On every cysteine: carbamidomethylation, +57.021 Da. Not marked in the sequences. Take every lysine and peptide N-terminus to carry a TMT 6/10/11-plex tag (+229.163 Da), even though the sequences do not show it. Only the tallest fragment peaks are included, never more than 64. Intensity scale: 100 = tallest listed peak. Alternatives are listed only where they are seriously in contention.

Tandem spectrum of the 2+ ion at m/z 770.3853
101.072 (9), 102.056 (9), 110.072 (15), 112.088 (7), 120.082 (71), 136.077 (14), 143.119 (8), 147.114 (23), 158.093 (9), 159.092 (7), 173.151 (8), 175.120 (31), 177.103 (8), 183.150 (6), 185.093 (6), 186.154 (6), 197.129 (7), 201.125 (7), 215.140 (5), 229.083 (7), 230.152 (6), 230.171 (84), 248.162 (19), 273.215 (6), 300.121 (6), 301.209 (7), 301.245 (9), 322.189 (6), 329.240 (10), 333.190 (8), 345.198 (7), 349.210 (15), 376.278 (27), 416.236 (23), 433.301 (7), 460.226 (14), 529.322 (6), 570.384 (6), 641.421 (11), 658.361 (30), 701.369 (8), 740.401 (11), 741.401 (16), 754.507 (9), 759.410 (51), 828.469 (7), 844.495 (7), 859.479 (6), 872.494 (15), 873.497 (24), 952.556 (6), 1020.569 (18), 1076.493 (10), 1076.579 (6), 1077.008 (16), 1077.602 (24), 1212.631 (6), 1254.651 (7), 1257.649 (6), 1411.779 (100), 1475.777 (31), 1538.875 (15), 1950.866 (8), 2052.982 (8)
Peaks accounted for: y_1 = 175.120; b_1 = 345.198; b_2 = 460.226; b_4 = 701.369; y_1-NH3 = 158.093; imm Q = 101.072; imm R-NH3 = 112.088; cleaved tag = 230.171
Match: DDLQSVM[Oxidation]AM[Oxidation]LR
Probability correct: 90%
Molecular formula: C60[13C]4H111N16[15N]O22S2
Theoretical neutral mass: 1538.7636 Da
Precursor mass error: -4.9 ppm
Matched intensity: 17%
Source protein: Nucleotide-binding protein H16_A3060 (H16_A3060, Q0K786)
Protein positions: 136-146
Observed mass: 1538.756 Da

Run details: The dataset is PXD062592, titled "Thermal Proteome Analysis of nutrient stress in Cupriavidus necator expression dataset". Taxonomy: Cupriavidus necator H16. Sample details: strain: H16; material: cells. Proteins were cut into peptides with trypsin. Acquisition instrument: Q Exactive. Fragment peaks have been charge-reduced to 1+ wherever their charge could be determined.